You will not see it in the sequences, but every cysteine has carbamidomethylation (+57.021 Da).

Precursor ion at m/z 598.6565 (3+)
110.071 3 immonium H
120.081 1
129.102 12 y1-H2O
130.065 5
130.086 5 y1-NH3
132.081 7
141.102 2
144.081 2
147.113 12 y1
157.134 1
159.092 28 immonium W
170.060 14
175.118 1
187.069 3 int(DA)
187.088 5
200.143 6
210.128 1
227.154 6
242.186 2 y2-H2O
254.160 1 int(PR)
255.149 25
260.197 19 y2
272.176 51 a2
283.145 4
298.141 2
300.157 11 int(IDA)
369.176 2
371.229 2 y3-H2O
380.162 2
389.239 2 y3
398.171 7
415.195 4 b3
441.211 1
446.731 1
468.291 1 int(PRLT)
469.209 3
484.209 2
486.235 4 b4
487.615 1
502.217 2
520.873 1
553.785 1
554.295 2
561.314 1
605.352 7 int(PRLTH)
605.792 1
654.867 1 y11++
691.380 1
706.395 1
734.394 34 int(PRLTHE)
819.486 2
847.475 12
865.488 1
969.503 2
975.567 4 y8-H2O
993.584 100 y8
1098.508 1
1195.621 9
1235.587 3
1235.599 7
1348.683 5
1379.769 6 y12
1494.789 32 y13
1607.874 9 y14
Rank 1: WIDALSDPRLTHEIK - near certain
PTMs: none | Formula: C81H128N22O24 | Monoisotopic mass: 1792.9472 Da | Intensity explained: 69% | Bond coverage: 8 of 14 | Species: Brachypodium distachyon | Neutral mass: 1792.948 Da

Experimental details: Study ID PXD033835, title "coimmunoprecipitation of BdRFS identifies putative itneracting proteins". Taxon: Brachypodium distachyon. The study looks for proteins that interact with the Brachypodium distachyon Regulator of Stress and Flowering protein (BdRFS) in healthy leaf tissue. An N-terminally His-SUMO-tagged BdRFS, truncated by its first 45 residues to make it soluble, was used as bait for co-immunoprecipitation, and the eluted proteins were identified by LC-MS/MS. Sample conditions: material: leaf; health: healthy; extract: co-immunoprecipitation eluate, in-gel trypsin digest. Protein cleavage by trypsin. What were the spectra measured on? Q Exactive HF. Fragment m/z values are singly charged equivalents where a charge could be assigned, and as recorded otherwise.